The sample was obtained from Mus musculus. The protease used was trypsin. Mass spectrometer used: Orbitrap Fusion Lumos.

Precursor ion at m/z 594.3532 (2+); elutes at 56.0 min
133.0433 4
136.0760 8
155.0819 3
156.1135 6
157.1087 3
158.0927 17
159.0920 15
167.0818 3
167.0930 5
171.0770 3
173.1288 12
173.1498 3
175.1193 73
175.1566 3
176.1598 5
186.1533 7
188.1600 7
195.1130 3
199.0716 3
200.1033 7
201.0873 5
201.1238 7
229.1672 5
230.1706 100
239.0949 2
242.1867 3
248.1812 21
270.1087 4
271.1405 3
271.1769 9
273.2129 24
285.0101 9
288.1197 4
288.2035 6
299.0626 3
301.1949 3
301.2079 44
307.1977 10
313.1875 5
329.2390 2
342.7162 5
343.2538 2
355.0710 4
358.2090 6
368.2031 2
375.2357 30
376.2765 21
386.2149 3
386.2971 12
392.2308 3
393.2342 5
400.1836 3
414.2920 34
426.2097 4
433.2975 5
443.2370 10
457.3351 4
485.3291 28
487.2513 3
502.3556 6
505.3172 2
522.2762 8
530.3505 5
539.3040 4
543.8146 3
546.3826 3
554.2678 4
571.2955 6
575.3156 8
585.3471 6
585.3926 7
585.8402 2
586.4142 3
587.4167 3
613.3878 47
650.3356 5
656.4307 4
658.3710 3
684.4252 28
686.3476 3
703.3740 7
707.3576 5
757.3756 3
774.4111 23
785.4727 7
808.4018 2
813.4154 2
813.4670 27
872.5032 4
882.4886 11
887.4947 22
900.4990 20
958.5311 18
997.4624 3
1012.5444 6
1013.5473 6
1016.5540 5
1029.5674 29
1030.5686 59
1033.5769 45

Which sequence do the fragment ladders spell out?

From precursor m/z 594.3532 and charge 2+, the neutral mass comes to 1186.692 Da.

y ladder, starting at 19.018 for water plus a proton, read from the C-terminus:
y1 175.1193: +156.1015 = R
y2 288.2035: +113.0842 = L/I
y3 375.2357: +87.0322 = S
y5 575.3156: +200.0799 = a gap that may be A + E (this step gives no order)
y6 703.3740: +128.0584 = Q
y7 774.4111: +71.0371 = A
y8 887.4947: +113.0836 = L/I
MH+ - last y ion: 300.20 = A with the terminal +229.16

b series read N-terminus first; origin at a proton (1.007):
b1 301.2079: +300.2006 = A with the terminal +229.16
b2 414.2920: +113.0841 = L/I
b3 485.3291: +71.0371 = A
b4 613.3878: +128.0587 = Q
b5 684.4252: +71.0374 = A
b6 813.4670: +129.0418 = E
b7 900.4990: +87.0320 = S
Last b ion to whole peptide (MH+, less water): 269.19 = a gap that may be L/I + R (this step gives no order)

It matches (+229.16)-AIAQAESLR, which is 1186.687 Da by calculation. Note that the steps do not separate L from I.

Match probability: 99%
Assignments: 157.11 y1-H2O, 158.09 y1-NH3, 173.13 internal-SL-CO, 175.12 y1, 200.10 internal-AQ, 201.09 internal-AE, 201.12 internal-SL, 230.17 tag ion, 270.11 internal-AES-H2O, 271.14 internal-AQA, 271.18 y2-NH3, 273.21 a1, 288.12 internal-AES, 288.20 y2, 301.21 b1, 313.19 internal-IAQ, 358.21 y3-NH3, 375.24 y3, 386.30 a2, 400.18 internal-AQAE, 414.29 b2, 457.34 a3, 485.33 b3, 487.25 y4-NH3, 575.32 y5, 585.35 prec-H2O++, 585.39 a4, 585.84 prec-NH3++, 613.39 b4, 656.43 a5, 684.43 b5, 686.35 y6-NH3, 703.37 y6, 774.41 y7, 785.47 a6, 813.47 b6, 872.50 a7, 882.49 b7-H2O, 887.49 y8, 900.50 b7